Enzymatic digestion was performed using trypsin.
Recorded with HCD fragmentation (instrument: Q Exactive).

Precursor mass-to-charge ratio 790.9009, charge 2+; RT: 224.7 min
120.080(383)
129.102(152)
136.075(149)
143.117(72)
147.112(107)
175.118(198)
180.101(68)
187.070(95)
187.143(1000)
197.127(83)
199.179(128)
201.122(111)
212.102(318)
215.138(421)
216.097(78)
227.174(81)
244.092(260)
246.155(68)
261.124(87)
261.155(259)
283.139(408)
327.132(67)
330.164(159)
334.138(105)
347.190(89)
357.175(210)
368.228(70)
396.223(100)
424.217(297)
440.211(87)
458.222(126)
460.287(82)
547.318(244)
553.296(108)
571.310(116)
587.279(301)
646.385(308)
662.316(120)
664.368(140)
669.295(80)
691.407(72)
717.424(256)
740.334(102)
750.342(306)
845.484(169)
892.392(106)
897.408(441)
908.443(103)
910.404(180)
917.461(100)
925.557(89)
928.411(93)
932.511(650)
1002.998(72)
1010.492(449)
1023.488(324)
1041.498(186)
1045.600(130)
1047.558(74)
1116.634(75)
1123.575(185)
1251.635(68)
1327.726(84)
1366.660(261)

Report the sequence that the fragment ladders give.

A precursor at m/z 790.9009 with charge 2+ means a neutral mass of 1579.787 Da.

y-ion series, C-terminus onward, starting at 19.018 (water plus a proton):
y1 147.112: +128.094 = K
y2 261.155: +114.043 = N
y3 424.217: +163.062 = Y
y4 587.279: +163.062 = Y
y5 750.342: +163.063 = Y
y6 897.408: +147.066 = F
y7 1010.492: +113.084 = L/I
y8 1123.575: +113.083 = L/I
y9 1251.635: +128.060 = Q
y10 1366.660: +115.025 = D
Interval from the last y ion to the full peptide (MH+): 214.13 = a gap that could be L/I + T

The b ions, taken from the N-terminus, build up from a proton (1.007):
b2 215.138: +214.131 = a gap that could be L/I + T
b3 330.164: +115.026 = D
b4 458.222: +128.058 = Q
b5 571.310: +113.088 = L/I

That gives (214.131 Da)DQLLFYYYNK; these steps do not settle the rest. L is written for L/I.

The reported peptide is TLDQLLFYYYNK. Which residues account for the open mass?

214.131: TL, 214.132 by calculation
Its calculated mass is 1579.792 Da, and the precursor gives 1579.787.

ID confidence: high, 99%
Peak identities: 147.112 is y1, 261.155 is y2, 424.217 is y3, 587.279 is y4, 750.342 is y5, 897.408 is y6, 1010.492 is y7, 1123.575 is y8, 1251.635 is y9, 1366.660 is y10, 215.138 is b2, 330.164 is b3, 458.222 is b4, 571.310 is b5, 129.102 is y1-18, 197.127 is b2-18, 440.211 is b4-18, 553.296 is b5-18, 187.143 is a2, 199.179 is int. LL-28, 216.097 is int. DQ-28, 227.174 is int. LL, 244.092 is int. DQ, 327.132 is int. YY, 357.175 is int. LDQ, 120.080 is imm. F, 136.075 is imm. Y